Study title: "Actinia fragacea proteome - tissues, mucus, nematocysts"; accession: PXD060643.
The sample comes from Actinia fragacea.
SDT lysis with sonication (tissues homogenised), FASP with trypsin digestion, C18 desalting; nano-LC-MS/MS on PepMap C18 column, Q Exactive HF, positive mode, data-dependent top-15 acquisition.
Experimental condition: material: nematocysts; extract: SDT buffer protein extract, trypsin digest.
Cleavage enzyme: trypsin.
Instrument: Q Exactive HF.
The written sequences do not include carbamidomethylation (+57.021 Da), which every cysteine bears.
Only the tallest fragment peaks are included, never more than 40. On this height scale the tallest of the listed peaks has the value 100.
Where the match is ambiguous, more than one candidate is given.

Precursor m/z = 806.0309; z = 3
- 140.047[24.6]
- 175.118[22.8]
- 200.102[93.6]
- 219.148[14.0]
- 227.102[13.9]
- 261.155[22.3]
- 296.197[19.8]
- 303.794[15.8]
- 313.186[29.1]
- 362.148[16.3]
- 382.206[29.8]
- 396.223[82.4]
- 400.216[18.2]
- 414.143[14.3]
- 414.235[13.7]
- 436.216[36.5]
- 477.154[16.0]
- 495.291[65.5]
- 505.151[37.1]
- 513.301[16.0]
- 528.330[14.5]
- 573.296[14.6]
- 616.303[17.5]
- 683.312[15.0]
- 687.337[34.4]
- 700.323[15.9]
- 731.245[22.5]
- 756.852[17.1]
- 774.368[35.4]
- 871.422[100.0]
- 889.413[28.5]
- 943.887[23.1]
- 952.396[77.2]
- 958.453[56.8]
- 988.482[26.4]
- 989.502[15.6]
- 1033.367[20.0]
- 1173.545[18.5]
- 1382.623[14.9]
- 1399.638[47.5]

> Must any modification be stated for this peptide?
Negative.

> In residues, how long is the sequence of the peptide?
Residue count: 23.

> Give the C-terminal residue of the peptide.
That is lysine (K).

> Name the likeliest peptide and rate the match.
AQITVPSCCPESQSPSGGPSQNK - confident, 99%

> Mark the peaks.
y9 = 871.422, b2 = 200.102, b4-H2O = 396.223, y18++ = 952.396, b5-H2O = 495.291, y10 = 958.453, y14 = 1399.638, internal PSCC = 505.151, y9++ = 436.216, y8 = 774.368, y7 = 687.337, b3 = 313.186, y18-NH3++ = 943.887, internal PSCCPE = 731.245, y2 = 261.155, y12 = 1173.545, b5 = 513.301, y14++ = 700.323, y14-NH3 = 1382.623, y5 = 573.296, internal PE = 227.102, b4 = 414.235

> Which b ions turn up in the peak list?
b2, b3, b4 and b5.

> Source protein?
Uncharacterized protein LOC116309115 (LOC116309115, A0A6P8JH65, Actinia tenebrosa), residues 41 to 63.